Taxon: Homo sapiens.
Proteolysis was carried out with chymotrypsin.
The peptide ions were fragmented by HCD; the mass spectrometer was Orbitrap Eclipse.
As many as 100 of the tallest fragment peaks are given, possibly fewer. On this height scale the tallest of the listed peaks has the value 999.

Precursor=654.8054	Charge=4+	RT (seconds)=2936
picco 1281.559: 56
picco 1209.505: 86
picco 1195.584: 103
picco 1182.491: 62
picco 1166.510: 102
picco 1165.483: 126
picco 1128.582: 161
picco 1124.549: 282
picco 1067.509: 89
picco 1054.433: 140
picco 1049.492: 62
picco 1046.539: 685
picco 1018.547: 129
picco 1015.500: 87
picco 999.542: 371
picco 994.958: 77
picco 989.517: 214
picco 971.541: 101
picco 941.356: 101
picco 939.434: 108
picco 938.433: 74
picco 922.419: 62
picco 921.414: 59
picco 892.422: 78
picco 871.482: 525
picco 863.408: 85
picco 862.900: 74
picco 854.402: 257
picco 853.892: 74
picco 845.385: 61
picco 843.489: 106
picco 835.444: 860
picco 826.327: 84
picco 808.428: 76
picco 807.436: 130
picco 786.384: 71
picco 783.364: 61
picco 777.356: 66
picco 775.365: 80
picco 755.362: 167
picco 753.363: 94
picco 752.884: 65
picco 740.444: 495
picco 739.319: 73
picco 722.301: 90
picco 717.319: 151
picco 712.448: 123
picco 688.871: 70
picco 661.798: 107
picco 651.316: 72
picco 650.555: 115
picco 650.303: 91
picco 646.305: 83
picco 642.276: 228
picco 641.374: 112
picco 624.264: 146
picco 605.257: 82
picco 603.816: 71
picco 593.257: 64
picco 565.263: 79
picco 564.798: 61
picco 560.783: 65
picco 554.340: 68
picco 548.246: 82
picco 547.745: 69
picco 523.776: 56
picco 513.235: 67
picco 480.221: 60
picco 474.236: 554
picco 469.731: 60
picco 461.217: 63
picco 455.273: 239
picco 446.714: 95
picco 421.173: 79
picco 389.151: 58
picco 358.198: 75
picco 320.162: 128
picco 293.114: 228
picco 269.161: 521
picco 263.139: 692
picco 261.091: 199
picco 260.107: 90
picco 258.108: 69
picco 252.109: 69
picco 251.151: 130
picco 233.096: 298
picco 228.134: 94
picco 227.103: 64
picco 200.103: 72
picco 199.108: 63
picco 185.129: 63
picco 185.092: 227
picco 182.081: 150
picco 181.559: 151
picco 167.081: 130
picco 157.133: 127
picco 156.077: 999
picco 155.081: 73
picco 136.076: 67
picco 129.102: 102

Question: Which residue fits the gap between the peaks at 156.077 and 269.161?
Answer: Measured gap 113.084 versus residue mass 113.084: a match to leucine or isoleucine (L/I).

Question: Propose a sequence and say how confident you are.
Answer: EMVNHEKAQVQLDSDHLEEDIH
P(correct): 99%

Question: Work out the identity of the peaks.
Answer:
y1: 156.077
y2: 269.161
a2: 233.096
b15-NH3^2: 854.402
y5: 642.276
b2: 261.091
y6: 755.362
y12-NH3^2: 717.319
y5-H2O: 624.264
y2-H2O: 251.151
parent-NH3^4: 650.555
b8: 939.434
y11^2: 661.798
y7^2: 446.714
b13-NH3^2: 753.363
parent-H2O^4: 650.303
b6-H2O: 722.301
b9: 1067.509
y10: 1209.505
b15^2+i: 863.408
y9^2+i: 548.246
y10^2: 605.257
y13^2: 775.365
y7: 892.422
y17-NH3^2: 994.958
b15-H2O^2: 853.892
b15^2: 862.900
y9^2: 547.745
y4: 513.235
b5-H2O: 593.257
b8-H2O^2: 461.217
b9-H2O: 1049.492
b8-NH3: 922.419
b20^3: 783.364
VNHE internal: 480.221
b8-H2O: 921.414

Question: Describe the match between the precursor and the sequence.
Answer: +0.1 ppm, based on a calculated m/z of 654.8053.